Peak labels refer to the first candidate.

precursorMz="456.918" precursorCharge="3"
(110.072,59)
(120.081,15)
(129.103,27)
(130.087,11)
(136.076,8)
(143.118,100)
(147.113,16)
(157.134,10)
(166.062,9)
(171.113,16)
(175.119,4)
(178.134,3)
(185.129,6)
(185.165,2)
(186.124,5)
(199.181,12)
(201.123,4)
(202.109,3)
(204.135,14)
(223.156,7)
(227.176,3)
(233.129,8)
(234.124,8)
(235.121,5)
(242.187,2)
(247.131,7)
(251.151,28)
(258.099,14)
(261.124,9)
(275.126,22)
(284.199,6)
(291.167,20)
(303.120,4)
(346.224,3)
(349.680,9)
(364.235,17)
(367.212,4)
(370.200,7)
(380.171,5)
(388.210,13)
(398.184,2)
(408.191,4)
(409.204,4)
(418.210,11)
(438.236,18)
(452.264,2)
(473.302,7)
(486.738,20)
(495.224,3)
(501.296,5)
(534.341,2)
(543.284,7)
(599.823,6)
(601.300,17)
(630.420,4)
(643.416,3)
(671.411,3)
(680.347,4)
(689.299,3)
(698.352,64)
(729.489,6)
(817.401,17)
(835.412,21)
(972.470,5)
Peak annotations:
147.113,y1 +K
204.135,y2 +G
291.167,y3 +S
438.236,y4 +F
601.300,y5 +Y
698.352,y6 +P
349.680,y6^2
835.412,y7 +H
418.210,y7^2
972.470,y8 +H
486.738,y8^2
543.284,y9^2 +L
599.823,y10^2 +I
171.113,b2 +GL
284.199,b3 +I
534.341,b5 +LH
129.103,y1-H2O
130.087,y1-NH3
186.124,y2-H2O
680.347,y6-H2O
817.401,y7-H2O
409.204,y7-H2O^2
143.118,a2
199.181,internal LI-CO
223.156,internal LH-CO
227.176,internal LI
233.129,internal PY-CO
235.121,internal HP
247.131,internal HH-CO
251.151,internal LH
261.124,internal PY
275.126,internal HH
364.235,internal ILH
388.210,internal LHH
398.184,internal HPY
408.191,internal PYF
495.224,internal PYFS
501.296,internal ILHH
110.072,immonium H
120.081,immonium F
136.076,immonium Y
Rank 1: GLILHHPYFSGK (confidence 99%)
Modifications: none
Share of listed intensity explained: 85%
Cleavages seen: 10 of 11
Observed mass: 1367.732 Da
Stretches of unproven order: G1-L2

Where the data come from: Digestion protease: trypsin. The data were collected using HCD fragmentation.